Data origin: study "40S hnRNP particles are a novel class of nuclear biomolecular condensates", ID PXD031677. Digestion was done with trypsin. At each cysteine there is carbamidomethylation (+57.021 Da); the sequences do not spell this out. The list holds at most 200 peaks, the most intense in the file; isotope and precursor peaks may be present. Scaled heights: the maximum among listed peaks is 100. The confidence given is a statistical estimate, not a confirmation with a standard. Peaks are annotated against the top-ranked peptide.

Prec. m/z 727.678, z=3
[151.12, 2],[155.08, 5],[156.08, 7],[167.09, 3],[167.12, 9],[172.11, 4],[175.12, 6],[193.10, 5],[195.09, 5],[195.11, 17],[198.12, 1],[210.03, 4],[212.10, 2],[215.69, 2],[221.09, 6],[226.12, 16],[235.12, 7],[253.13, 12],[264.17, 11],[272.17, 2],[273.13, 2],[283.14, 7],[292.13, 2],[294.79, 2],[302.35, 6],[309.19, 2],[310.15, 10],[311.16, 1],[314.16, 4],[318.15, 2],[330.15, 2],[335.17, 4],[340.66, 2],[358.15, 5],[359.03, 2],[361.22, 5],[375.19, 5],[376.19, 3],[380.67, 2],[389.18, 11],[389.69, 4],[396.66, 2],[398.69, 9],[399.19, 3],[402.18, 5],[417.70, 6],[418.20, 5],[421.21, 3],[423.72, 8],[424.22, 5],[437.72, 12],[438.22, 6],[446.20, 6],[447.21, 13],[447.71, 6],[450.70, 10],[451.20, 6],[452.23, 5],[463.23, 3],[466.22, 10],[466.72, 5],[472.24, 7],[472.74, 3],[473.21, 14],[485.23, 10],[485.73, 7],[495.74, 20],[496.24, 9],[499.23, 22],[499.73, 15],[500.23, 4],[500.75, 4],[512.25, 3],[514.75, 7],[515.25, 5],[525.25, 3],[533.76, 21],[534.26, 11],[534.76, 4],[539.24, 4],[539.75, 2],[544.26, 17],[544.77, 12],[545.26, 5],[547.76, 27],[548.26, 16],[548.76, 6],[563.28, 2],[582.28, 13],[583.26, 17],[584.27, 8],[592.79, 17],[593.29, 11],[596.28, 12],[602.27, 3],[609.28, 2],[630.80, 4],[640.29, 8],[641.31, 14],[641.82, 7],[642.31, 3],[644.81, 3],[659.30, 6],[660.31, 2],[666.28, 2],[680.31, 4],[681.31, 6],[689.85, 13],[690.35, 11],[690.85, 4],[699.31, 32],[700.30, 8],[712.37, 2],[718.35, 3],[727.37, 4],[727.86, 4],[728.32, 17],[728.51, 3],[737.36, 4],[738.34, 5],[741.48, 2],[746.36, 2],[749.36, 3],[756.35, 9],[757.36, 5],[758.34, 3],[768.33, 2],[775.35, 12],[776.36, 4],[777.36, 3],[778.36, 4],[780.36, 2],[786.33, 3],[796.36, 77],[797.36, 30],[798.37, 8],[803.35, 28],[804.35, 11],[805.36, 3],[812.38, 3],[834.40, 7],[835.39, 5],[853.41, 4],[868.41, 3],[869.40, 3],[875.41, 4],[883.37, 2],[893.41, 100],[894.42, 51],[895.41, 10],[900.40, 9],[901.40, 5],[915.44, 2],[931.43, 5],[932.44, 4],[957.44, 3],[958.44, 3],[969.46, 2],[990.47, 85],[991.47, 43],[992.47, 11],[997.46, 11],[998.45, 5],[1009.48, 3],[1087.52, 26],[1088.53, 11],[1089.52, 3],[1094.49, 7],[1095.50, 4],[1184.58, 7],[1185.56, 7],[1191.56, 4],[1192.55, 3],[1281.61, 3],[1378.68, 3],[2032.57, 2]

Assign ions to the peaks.
156.08: y1+
253.13: y2+
310.15: y3+
473.21: y4+
699.31: y6+
796.36: y7+
398.69: y7++
893.41: y8+
447.21: y8++
990.47: y9+
495.74: y9++
1087.52: y10+
544.26: y10++
1184.58: y11+
592.79: y11++
1281.61: y12+
641.31: y12++
1378.68: y13+
689.85: y13++
868.41: y16++
1009.48: y19++
221.09: b2+
318.15: b3+
446.20: b4+
609.28: b5+
666.28: b6+
803.35: b7+
402.18: b7++
900.40: b8+
450.70: b8++
997.46: b9+
499.23: b9++
1094.49: b10+
547.76: b10++
1191.56: b11+
596.28: b11++
644.81: b12++
235.12: y2-H2O+
778.36: y7-H2O+
875.41: y8-H2O+
749.36: y14-H2O++
786.33: b7-NH3+
883.37: b8-NH3+
539.24: b10-NH3++
193.10: a2+
775.35: a7+
969.46: a9+
155.08: int(GP)
167.09: int(GH-CO)
167.12: int(PP-CO)
195.09: int(GH)
195.11: int(PP)
198.12: int(PQ-CO)
226.12: int(PQ)
283.14: int(GPQ)
358.15: int(YGH)
389.18: int(PQY)
421.21: int(PPPE)
583.26: int(PQYGH)
584.27: int(PPPEY)
680.31: int(PQYGHP)
311.16: y3+ isotope
399.19: y7++ isotope
447.71: y8++ isotope
451.20: b8++ isotope
496.24: y9++ isotope
499.73: b9++ isotope
500.23: b9++ 2nd isotope
539.75: b10-NH3++ isotope
544.77: y10++ isotope
548.26: b10++ isotope
548.76: b10++ 2nd isotope
593.29: y11++ isotope
641.82: y12++ isotope
642.31: y12++ 2nd isotope
690.35: y13++ isotope
690.85: y13++ 2nd isotope
700.30: y6+ isotope
776.36: a7+ isotope
777.36: a7+ 2nd isotope
797.36: y7+ isotope
798.37: y7+ 2nd isotope
804.35: b7+ isotope
805.36: b7+ 2nd isotope
894.42: y8+ isotope
895.41: y8+ 2nd isotope
901.40: b8+ isotope
991.47: y9+ isotope
992.47: y9+ 2nd isotope
1088.53: y10+ isotope
1095.50: b10+ isotope

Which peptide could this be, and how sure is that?
YGPQYGHPPPPPPPPEYGPH
Confidence in the match: 99%
Alternative assignments: none in contention

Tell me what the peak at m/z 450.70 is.
m/z 450.70 is assigned as b8++, that is, the first 8 residues (YGPQYGHP), charge 2+.

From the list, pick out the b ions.
b2, b3, b4, b5, b6, b7, b8, b9, b10, b11 and b12.